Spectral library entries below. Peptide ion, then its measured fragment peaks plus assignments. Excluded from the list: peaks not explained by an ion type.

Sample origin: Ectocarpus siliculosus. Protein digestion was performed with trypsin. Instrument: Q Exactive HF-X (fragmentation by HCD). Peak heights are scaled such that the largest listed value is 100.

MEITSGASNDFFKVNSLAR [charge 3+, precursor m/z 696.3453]
175.119 (26%) (y1)
187.145 (11%) (int IT-CO)
201.124 (10%) (int SL)
215.139 (20%) (int IT)
233.096 (54%) (a2)
246.156 (12%) (y2)
261.091 (100%) (b2)
374.173 (9%) (b3)
560.319 (24%) (y5)
647.341 (9%) (y11-NH3++)
655.846 (9%) (y11++)
659.387 (32%) (y6)
699.366 (26%) (y12++)
763.395 (36%) (y14++)
787.489 (20%) (y7)
798.406 (10%) (y15-NH3++)
806.910 (57%) (y15++)
848.422 (9%) (y16-H2O++)
857.432 (70%) (y16++)
905.456 (8%) (y17-NH3++)
913.976 (24%) (y17++)
978.499 (12%) (y18++)
1081.615 (15%) (y9)
1397.722 (12%) (y12)
Certainty: 0.99

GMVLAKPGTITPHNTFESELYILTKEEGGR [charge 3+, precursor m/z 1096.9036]
288.137 (42%) (b3)
401.221 (18%) (b4)
418.204 (6%) (y4)
444.263 (13%) (a5)
472.258 (28%) (b5)
547.245 (8%) (y5)
600.350 (6%) (b6)
675.336 (5%) (y6)
776.390 (15%) (y7)
889.474 (19%) (y8)
1002.560 (14%) (y9)
1005.990 (4%) (b19++)
1062.530 (11%) (b20++)
1069.609 (7%) (b11)
1090.895 (6%) (precursor-H2O+++)
1110.547 (21%) (y19++)
1144.061 (5%) (b21++)
1165.619 (19%) (y10)
1278.707 (8%) (y11)
1336.169 (10%) (y24-H2O++)
1345.167 (100%) (y24++)
1409.229 (11%) (y25++)
1494.779 (11%) (y13)
1501.270 (6%) (y27++)
1623.808 (10%) (y14)
1770.866 (7%) (y15)
1871.932 (5%) (y16)
1985.962 (5%) (y17)
2220.072 (6%) (y19)
Certainty: 0.99

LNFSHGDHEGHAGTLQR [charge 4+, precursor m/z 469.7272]
167.093 (13%) (int HG-CO)
175.119 (27%) (y1)
195.088 (17%) (int HG)
200.140 (11%) (a2)
211.108 (21%) (b2-NH3)
225.098 (19%) (int SH)
228.134 (27%) (b2)
234.124 (40%) (int NF-CO)
262.119 (19%) (int NF)
303.179 (10%) (y2)
310.115 (12%) (int HGD)
391.718 (25%) (y7++)
397.147 (8%) (int SHGD)
416.264 (14%) (y3)
420.229 (16%) (y8++)
439.160 (8%) (int GDHE)
472.224 (50%) (y13+++)
501.233 (24%) (y14+++)
517.309 (15%) (y4)
550.256 (25%) (y15+++)
550.591 (30%) (y15+++ isotope)
553.281 (36%) (y10++)
574.332 (98%) (y5)
582.263 (7%) (b5-NH3)
588.274 (17%) (y16+++)
588.606 (24%) (y16+++ isotope)
610.788 (13%) (y11++)
630.296 (15%) (y12-H2O++)
639.302 (62%) (y12++)
645.369 (100%) (y6)
707.833 (34%) (y13++)
742.333 (10%) (y14-H2O++)
751.348 (36%) (y14++)
782.430 (14%) (y7)
839.451 (32%) (y8)
968.487 (9%) (y9)
Certainty: 0.99